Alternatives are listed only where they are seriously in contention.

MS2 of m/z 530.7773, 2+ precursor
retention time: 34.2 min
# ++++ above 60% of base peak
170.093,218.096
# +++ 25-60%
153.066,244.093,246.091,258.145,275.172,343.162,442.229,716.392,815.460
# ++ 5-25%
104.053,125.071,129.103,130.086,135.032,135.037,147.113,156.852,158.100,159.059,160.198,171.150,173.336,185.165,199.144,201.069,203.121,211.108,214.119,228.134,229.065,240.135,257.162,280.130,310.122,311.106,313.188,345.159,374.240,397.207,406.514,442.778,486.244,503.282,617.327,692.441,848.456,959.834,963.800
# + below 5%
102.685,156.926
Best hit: NMVVNEVQK (confidence 99%)
PTMs: none
Chemical formula: C44H77N13O15S
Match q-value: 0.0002
From protein: Integrin alpha-2 (Itga2, Q62469)
Protein positions: 725-733
Species: Mus musculus
Order not shown by the fragments: N1-M2
Assigned peaks: a2 at 218.096, b2 at 246.091, VNE internal at 343.162, NE internal at 244.093, y2-NH3 at 258.145, y2 at 275.172, y7 at 815.460, VVNE internal at 442.229, y6 at 716.392, y1-H2O at 129.103, b3 at 345.159, immonium M at 104.053, y1 at 147.113, b2-NH3 at 229.065, y2-H2O at 257.162, y1-NH3 at 130.086, y3 at 374.240, VN internal at 214.119, y5 at 617.327, VVN internal at 313.188, VQ internal at 228.134, VV-CO internal at 171.150, y4 at 503.282, VV internal at 199.144

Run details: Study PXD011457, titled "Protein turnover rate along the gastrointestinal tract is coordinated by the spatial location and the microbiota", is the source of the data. The material is from Mus musculus. The study measures protein turnover and expression of intestinal epithelial cell proteins in mice by in vivo stable isotope labelling over time. Five intestinal segments are compared, and germ-free mice are compared with conventionally raised mice. Conditions of this sample: fraction: SAX fraction pH 11. Proteins were cut into peptides with trypsin. For these spectra the fragmentation method was HCD.